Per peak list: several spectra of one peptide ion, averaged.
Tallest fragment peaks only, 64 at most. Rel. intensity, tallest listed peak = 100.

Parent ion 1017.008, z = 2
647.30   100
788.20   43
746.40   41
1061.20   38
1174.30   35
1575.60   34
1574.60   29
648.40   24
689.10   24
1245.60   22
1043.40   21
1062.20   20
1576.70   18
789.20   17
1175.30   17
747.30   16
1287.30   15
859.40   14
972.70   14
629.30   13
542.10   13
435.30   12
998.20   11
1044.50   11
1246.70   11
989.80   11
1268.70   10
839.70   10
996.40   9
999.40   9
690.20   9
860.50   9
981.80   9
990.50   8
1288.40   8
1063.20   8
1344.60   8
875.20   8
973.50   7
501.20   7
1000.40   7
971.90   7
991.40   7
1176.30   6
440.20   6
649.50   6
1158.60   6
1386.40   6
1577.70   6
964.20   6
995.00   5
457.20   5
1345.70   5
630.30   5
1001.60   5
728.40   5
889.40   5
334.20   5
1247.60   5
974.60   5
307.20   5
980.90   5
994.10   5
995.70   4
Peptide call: C(+39.99)LVGEFVSDALLVPDKC(+57.02)K [99%]
Modified residues: cyclised carbamidomethylation on C1 and carbamidomethylation on C17
Monoisotopic mass: 2032.0009 Da
Share of listed intensity explained: 66%
Taxon: Rattus norvegicus
Order not shown by the fragments: C1-V3, G4-E5, P14-D15, C17-K18
Peak identities: 307.20 y(2) | 435.30 y(3) | 542.10 b(5) | 629.30 y(5)-H2O | 647.30 y(5) | 648.40 y(5) M+1 | 689.10 b(6) | 690.20 b(6) M+1 | 728.40 y(6)-H2O | 746.40 y(6) or y(13)++ | 788.20 b(7) | 789.20 b(7) M+1 | 839.70 y(15)++ | 859.40 y(7) | 860.50 y(7) M+1 | 875.20 b(8) | 990.50 b(9) | 1043.40 y(9) | 1044.50 y(9) M+1 | 1061.20 b(10) | 1062.20 b(10) M+1 | 1158.60 y(10) | 1174.30 b(11) | 1175.30 b(11) M+1 | 1245.60 y(11) | 1246.70 y(11) M+1 | 1287.30 b(12) | 1288.40 b(12) M+1 | 1344.60 y(12) | 1345.70 y(12) M+1 | 1386.40 b(13)

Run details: Species: Rattus norvegicus. Ions fragmented via CID. Fragment tolerance: 0.5 m/z.